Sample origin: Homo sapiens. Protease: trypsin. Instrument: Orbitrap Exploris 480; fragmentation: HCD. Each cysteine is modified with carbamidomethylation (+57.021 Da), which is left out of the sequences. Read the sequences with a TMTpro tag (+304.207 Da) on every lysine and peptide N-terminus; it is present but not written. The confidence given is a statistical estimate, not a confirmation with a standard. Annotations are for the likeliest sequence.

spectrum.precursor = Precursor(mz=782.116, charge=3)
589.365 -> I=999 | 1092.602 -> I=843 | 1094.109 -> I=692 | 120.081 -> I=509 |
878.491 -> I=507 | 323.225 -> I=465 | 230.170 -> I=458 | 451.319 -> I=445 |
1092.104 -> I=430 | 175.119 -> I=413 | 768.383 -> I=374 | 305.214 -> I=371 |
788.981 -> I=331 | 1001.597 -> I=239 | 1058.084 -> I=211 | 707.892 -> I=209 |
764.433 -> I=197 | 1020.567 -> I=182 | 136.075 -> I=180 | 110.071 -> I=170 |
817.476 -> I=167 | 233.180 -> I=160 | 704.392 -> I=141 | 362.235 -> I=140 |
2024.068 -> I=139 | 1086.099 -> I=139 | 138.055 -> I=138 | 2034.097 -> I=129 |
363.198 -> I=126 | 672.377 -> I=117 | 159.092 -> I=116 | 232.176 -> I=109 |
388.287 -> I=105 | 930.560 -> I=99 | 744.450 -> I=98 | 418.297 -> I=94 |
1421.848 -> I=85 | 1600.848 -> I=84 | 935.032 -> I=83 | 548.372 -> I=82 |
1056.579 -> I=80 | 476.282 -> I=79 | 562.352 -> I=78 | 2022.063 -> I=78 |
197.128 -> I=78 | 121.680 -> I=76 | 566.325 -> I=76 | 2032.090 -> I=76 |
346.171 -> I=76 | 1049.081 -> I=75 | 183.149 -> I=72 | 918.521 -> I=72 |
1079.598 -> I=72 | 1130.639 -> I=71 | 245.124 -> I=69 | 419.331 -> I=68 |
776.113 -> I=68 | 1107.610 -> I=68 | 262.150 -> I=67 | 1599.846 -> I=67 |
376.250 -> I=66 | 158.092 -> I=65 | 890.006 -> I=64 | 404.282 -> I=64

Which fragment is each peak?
{"y(1)": 175.119, "y(2)": 262.150, "y(3)": 363.198, "y(4)": 476.282, "y(5)": 589.365, "y(6)": 704.392, "y(7)": 817.476, "y(8)": 930.560, "y(9)": 1001.597, "y(11)++": 788.981, "y(13)++": 890.006, "y(14)++": 918.521, "b(1)": 362.235, "b(3)": 566.325, "b(5)": 768.383, "b(7)++": 672.377, "b(8)++": 707.892, "b(9)++": 764.433, "b(11)++": 878.491, "b(12)++": 935.032, "y(1)-NH3": 158.092, "y(2)-NH3": 245.124, "y(3)-NH3": 346.171, "parent-H2O+++": 776.113, "imm F": 120.081, "tag ion": 305.214}

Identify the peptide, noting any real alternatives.
GFGSDKE(me)AILDIITSR (90%)

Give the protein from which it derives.
Annexin A6 (ANXA6, P08133), residues 35 to 50.

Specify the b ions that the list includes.
b1, b3, b5, b7, b8, b9, b11 and b12.

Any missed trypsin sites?
Number missed: 1, directly after K6.

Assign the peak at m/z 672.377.
Peak m/z 672.377 -> b(7)++: the first 7 residues (GFGSDKE), charge 2+.